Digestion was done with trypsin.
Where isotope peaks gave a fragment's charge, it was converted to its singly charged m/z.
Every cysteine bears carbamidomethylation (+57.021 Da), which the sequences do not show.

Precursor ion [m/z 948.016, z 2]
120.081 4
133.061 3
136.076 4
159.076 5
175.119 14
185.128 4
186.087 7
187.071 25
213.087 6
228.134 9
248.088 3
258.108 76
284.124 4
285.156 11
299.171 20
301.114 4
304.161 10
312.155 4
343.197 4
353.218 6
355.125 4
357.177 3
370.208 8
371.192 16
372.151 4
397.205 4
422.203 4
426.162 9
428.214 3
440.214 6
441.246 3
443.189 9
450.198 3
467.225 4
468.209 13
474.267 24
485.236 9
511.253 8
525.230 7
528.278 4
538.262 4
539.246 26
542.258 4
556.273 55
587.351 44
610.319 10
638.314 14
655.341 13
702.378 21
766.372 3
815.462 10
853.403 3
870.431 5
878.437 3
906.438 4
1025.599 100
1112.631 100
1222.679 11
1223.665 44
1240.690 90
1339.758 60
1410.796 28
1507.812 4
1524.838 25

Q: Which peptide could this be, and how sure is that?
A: DAALNAVQSPLLDIGIER
Conf.: confident

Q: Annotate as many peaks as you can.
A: 175.119 y(1), 304.161 y(2), 474.267 y(4), 587.351 y(5), 702.378 y(6), 815.462 y(7), 1025.599 y(9), 1112.631 y(10), 1240.690 y(11), 1339.758 y(12), 1410.796 y(13), 1524.838 y(14), 187.071 b(2), 258.108 b(3), 371.192 b(4), 485.236 b(5), 556.273 b(6), 655.341 b(7), 870.431 b(9), 1222.679 y(11)-H2O, 1223.665 y(11)-NH3, 1507.812 y(14)-NH3, 467.225 b(5)-H2O, 468.209 b(5)-NH3, 538.262 b(6)-H2O, 539.246 b(6)-NH3, 638.314 b(7)-NH3, 766.372 b(8)-NH3, 853.403 b(9)-NH3, 159.076 a(2), 343.197 a(4), 528.278 a(6), 185.128 internal-AL, 186.087 internal-NA, 228.134 internal-LN, 285.156 internal-NAV, 299.171 internal-ALN, 370.208 internal-AALN

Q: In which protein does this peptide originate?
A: Cell division protein FtsZ homolog 2-1, chloroplastic-like (LOC104220770, A0A1U7W6Y1, Nicotiana sylvestris), residues 347 to 364.

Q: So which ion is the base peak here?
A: The signal at m/z 1025.599 is annotated y(9): the last 9 residues (PLLDIGIER), charge 1+.

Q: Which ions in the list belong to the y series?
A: y1, y2, y4, y5, y6, y7, y9, y10, y11, y12, y13 and y14.